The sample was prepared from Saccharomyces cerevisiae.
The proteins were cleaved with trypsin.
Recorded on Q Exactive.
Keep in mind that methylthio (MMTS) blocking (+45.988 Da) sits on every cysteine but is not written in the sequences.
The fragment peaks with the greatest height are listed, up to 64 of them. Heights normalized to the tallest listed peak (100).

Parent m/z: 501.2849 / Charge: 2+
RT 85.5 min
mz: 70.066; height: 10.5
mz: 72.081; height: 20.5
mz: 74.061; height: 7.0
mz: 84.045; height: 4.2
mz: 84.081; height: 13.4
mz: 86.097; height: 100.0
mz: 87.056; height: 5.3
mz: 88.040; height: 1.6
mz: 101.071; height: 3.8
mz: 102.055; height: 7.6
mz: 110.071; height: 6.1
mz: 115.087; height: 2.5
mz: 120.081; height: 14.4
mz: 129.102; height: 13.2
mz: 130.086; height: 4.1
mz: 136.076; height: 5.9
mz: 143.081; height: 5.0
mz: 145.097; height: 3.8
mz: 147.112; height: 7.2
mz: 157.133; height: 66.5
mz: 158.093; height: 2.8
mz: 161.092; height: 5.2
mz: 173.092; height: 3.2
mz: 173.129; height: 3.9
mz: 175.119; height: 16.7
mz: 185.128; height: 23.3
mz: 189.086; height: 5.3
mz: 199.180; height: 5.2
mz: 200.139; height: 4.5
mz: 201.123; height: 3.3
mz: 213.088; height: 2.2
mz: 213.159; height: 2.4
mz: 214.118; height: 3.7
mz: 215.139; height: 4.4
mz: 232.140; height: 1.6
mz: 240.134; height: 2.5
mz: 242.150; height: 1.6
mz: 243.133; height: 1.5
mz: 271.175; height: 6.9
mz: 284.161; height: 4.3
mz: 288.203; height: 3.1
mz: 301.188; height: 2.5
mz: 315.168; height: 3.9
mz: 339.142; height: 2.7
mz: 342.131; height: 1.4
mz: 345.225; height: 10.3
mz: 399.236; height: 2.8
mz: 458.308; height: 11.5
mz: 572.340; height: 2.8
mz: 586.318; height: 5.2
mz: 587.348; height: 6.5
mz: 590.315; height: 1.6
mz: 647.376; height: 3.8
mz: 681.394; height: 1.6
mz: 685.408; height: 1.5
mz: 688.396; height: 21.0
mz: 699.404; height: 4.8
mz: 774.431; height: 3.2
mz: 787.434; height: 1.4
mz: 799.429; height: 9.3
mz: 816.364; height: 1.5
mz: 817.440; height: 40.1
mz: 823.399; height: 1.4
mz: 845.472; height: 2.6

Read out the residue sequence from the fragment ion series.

With a charge of 2+, the precursor at m/z 501.2849 amounts to 1000.555 Da as a neutral molecule.

We read the y series from the C-terminus, starting from water plus a proton (19.018):
y1 175.119: +156.101 = R
y2 288.203: +113.084 = L/I
y3 345.225: +57.022 = G
y4 458.308: +113.083 = L/I
y5 587.348: +129.040 = E
y6 688.396: +101.048 = T
y7 817.440: +129.044 = E
Intact peptide (MH+) less the final y ion: 184.12 = a gap that could be A + L/I

Sequence with mass gaps: {184.12}ETELGLR. Mass does not tell L from I, so L stands for either.

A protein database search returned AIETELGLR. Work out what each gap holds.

184.12 Da is AI, whose residues add up to 184.121.
Peptide mass: 1000.555 Da (calculated).

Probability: 99%
Ion assignments: 74.061: imm(T), 84.045: imm(E-H2O), 86.097: imm(L/I), 102.055: imm(E), 157.133: a2, 158.093: y1-NH3, 175.119: y1, 185.128: b2, 215.139: int. IE-CO, 243.133: int. IE, 271.175: y2-NH3, 288.203: y2, 345.225: y3, 458.308: y4, 587.348: y5, 688.396: y6, 799.429: y7-H2O, 817.440: y7